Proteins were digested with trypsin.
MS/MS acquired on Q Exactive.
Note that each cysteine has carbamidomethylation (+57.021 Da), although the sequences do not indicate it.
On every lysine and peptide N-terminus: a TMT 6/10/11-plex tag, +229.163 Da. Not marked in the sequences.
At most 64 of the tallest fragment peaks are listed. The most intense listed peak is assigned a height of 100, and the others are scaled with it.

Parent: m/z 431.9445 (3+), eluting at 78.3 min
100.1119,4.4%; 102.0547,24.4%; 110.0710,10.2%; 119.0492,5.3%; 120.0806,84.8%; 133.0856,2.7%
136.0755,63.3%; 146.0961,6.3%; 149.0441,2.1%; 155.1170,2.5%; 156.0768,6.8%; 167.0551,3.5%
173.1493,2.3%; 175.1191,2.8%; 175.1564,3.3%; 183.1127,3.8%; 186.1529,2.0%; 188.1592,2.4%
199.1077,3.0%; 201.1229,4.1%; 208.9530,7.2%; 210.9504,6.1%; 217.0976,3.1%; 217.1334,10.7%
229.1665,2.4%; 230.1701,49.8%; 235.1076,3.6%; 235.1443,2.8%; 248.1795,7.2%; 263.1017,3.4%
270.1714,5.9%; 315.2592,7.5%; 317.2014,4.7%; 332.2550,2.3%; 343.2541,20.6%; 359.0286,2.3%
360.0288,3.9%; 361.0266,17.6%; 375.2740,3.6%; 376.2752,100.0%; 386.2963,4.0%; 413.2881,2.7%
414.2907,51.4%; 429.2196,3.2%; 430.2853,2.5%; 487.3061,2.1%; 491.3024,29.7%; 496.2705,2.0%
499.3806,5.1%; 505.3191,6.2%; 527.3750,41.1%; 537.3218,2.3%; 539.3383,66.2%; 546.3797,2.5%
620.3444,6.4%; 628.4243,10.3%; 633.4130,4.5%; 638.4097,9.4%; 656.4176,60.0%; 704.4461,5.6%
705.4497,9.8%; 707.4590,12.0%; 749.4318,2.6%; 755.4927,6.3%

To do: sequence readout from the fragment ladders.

Charge 3+ and m/z 431.9445 put the neutral mass of the precursor at 1292.812 Da.

Take water plus a proton (19.018) as the start and read the y series from the C-terminus:
y1 376.2752: +357.2574 = K(+229.16)
y2 539.3383: +163.0631 = Y
y3 638.4097: +99.0714 = V
What remains between the final y ion and the whole peptide (MH+)? 655.41 = a gap (residues unknown)

The b series goes from the N-terminus, and its starting value is a proton (1.007):
b1 343.2541: +342.2468 = L/I with the terminal +229.16
b2 414.2907: +71.0366 = A
b3 527.3750: +113.0843 = L/I
b4 656.4176: +129.0426 = E
b5 755.4927: +99.0751 = V
Spacing between the final b ion and MH+ minus water: 520.32 = a mass that would fit K(+229.16) + Y

This spectrum was matched to LALEVYK, which has a computed mass of 1292.811 Da. The masses do not tell L from I, so that choice is not read from the ladders.

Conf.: 98%
Peak labels: immonium E 102.0547 | immonium Y 136.0755 | tag ion 230.1701 | y2^2+ 270.1714 | a1 315.2592 | b1 343.2541 | y1 376.2752 | a2 386.2963 | b2 414.2907 | a3 499.3806 | b3 527.3750 | y2 539.3383 | a4 628.4243 | y3 638.4097 | b4 656.4176 | y4-H2O 749.4318 | b5 755.4927